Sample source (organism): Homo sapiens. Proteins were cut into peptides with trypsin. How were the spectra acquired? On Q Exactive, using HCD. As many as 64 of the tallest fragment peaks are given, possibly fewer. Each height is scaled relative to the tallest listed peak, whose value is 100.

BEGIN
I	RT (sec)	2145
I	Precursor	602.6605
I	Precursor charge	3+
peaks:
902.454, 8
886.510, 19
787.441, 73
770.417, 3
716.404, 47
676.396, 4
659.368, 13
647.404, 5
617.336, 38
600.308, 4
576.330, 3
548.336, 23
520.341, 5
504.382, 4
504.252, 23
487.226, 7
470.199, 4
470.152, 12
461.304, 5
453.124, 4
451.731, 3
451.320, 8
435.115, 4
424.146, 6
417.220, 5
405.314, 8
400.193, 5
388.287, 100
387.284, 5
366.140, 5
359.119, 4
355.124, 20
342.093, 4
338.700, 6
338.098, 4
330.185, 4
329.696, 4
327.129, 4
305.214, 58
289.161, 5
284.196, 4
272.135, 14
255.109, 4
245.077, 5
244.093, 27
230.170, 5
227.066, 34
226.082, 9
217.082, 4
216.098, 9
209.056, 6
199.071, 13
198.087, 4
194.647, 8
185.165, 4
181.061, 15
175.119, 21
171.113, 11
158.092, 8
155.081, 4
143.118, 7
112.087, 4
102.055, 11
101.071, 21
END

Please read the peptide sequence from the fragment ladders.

The 3+ precursor ion, m/z 602.6605, has neutral mass 1804.960 Da.

y series from the C-terminal end, starting value H2O + H+ (19.018):
y1 175.119: +156.101 = R
y2 289.161: +114.042 = N
y3 417.220: +128.059 = Q
y4 504.252: +87.032 = S
y5 617.336: +113.084 = L/I
y6 716.404: +99.068 = V
y7 787.441: +71.037 = A
y8 886.510: +99.069 = V
The last y ion falls 919.46 short of MH+, which corresponds to a gap that this step does not resolve

That gives (919.46 Da)VAVLSQNR; these steps do not settle the rest. Read L as L or I.

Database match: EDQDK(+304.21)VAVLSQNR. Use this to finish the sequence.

EDQDK(+304.21) weighs 919.457, for the gap of 919.46.
Its calculated mass is 1804.960 Da, and the precursor gives 1804.960.

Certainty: firm
Fragment assignments: 101.071: immonium Q; 102.055: a1; 112.087: immonium R-NH3; 143.118: internal VA-CO; 158.092: y1-NH3; 171.113: internal VA; 175.119: y1; 198.087: internal SQ-H2O; 216.098: internal SQ; 217.082: a2; 227.066: b2-H2O; 244.093: internal DQ; 245.077: b2; 272.135: y2-NH3; 284.196: internal AVL; 289.161: y2; 305.214: intact tag; 355.124: b3-H2O; 359.119: internal DQD; 400.193: y3-NH3; 417.220: y3; 451.731: b5-H2O^2; 470.152: b4-H2O; 487.226: y4-NH3; 504.252: y4; 520.341: internal DK(+304.21)-CO; 548.336: internal DK(+304.21); 600.308: y5-NH3; 617.336: y5; 647.404: internal DK(+304.21)V; 676.396: internal QDK(+304.21); 716.404: y6; 770.417: y7-NH3; 787.441: y7; 886.510: y8; 902.454: b5-H2O